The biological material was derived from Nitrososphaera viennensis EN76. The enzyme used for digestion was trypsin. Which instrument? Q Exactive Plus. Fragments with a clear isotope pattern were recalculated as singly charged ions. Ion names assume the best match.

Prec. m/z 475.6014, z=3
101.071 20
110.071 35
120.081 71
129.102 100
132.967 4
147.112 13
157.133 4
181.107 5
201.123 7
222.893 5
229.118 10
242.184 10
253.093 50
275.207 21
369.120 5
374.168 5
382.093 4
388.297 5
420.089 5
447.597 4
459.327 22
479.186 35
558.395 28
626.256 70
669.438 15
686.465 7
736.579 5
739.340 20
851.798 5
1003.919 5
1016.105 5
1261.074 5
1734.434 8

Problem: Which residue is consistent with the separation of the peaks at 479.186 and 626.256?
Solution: Spacing 147.070 -> phenylalanine (F), residue mass 147.068.

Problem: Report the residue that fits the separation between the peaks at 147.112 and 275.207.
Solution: A gap of 128.095 fits lysine (K), residue mass 128.095.

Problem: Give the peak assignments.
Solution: Imm-Q at 101.07; Imm-H at 110.07; Imm-F at 120.08; y1-H2O at 129.10; y1 at 147.11; internal LK at 242.18; b2 at 253.09; y2 at 275.21; internal PEF at 374.17; y4 at 459.33; b4 at 479.19; y5 at 558.40; b5 at 626.26; b6 at 739.34

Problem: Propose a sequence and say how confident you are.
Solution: HDPEFLQVALKK
Conf.: 0.99